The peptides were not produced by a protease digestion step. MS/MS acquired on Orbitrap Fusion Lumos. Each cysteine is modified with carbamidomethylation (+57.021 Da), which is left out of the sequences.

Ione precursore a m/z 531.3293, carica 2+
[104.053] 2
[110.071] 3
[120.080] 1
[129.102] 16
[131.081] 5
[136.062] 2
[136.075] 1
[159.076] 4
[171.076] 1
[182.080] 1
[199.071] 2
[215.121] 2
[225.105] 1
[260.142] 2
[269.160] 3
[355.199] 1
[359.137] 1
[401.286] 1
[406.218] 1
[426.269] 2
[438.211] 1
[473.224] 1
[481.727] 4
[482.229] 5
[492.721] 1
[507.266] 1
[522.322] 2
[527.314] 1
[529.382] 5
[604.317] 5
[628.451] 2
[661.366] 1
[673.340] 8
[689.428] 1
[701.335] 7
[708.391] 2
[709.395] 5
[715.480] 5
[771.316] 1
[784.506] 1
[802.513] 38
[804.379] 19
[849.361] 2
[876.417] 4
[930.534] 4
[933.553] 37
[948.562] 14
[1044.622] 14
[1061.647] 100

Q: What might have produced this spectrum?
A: KMSSVKLRL (prob. 99%)

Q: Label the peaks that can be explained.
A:
| m/z | ion |
|---|---|
| 104.053 | imm. M |
| 260.142 | b2+ |
| 401.286 | y3+ |
| 522.322 | precursor-H2O++ |
| 529.382 | y4+ |
| 628.451 | y5+ |
| 661.366 | b6+ |
| 715.480 | y6+ |
| 784.506 | y7-H2O+ |
| 802.513 | y7+ |
| 933.553 | y8+ |
| 1061.647 | precursor+ |